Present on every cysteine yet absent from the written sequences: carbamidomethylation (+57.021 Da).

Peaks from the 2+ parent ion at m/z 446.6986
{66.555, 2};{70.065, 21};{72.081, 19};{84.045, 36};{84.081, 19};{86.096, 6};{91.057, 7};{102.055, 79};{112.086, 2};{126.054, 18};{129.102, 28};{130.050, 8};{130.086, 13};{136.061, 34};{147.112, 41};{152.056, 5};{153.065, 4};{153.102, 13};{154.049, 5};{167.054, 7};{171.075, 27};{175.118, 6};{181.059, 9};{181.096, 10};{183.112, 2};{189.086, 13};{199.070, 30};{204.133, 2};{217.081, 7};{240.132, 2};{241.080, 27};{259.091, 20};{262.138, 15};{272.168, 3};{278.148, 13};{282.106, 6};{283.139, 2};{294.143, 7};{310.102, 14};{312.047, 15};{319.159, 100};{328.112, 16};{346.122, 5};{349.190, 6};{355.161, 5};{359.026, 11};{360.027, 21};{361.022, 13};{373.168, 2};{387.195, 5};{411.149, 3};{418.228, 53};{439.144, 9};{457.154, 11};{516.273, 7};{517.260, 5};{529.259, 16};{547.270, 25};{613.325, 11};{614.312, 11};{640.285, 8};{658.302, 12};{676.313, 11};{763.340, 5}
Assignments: [(147.112, "y1+"), (262.138, "y2+"), (319.159, "y3+"), (418.228, "y4+"), (547.270, "y5+"), (676.313, "y6+"), (763.340, "y7+"), (217.081, "b2+"), (346.122, "b3+"), (129.102, "y1-H2O+"), (130.086, "y1-NH3+"), (529.259, "y5-H2O+"), (658.302, "y6-H2O+"), (373.168, "y7-H2O++"), (199.070, "b2-H2O+"), (328.112, "b3-H2O+"), (457.154, "b4-H2O+"), (102.055, "a1+"), (189.086, "a2+"), (241.080, "internal-EE-H2O"), (259.091, "internal-EE"), (72.081, "immonium V"), (84.045, "immonium E-H2O"), (84.081, "immonium K-NH3")]
Sequence: ESEEVGDK
Estimated probability: 99%
Elemental formula: C35H57N9O18 | Precursor error: +0.5 ppm | Bond coverage: 7 of 7 | Protein: Microtubule-associated protein 2 (Map2, P15146) | Location: 982-989 | Taxon: Rattus norvegicus | Precursor neutral mass: 891.383 Da | Order taken from the database: none

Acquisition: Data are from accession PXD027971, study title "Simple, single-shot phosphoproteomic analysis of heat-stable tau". Species in the dataset: Macaca mulatta and Rattus norvegicus. The peptides come from proteins digested with trypsin. Measured on Q Exactive.